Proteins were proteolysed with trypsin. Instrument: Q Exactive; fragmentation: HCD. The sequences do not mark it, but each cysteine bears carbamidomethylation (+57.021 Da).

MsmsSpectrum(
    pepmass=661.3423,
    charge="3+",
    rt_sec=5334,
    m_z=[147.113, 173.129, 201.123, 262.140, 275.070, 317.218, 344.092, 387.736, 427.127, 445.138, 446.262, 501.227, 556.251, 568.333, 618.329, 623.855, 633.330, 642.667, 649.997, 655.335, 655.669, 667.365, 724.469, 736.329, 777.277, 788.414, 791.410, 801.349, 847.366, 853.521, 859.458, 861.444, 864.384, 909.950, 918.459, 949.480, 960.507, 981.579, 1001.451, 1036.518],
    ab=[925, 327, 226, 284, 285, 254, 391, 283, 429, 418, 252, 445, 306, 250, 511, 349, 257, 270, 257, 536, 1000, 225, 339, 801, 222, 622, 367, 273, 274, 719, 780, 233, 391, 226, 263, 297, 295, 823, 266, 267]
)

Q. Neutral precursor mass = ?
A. M = (m/z − 1.00728) × 3 = 1981.005 Da.

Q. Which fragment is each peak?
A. 147.113 -> y1+ +K | 262.140 -> y2+ +D | 736.329 -> y6+ | 864.384 -> y7+ +Q | 1001.451 -> y8+ +H | 501.227 -> y8++ | 618.329 -> y15+++ | 724.469 -> b6+ | 853.521 -> b7+ +E | 981.579 -> b8+ +Q | 623.855 -> b10++ +HQ | 667.365 -> b11++ +S | 918.459 -> b15++ | 847.366 -> y7-NH3+ | 556.251 -> y9-H2O++ | 861.444 -> y14-H2O++ | 909.950 -> b15-NH3++ | 655.335 -> p-H2O+++ | 655.669 -> p-NH3+++

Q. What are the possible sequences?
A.
  EIRILVEQHQSSWNDK | secure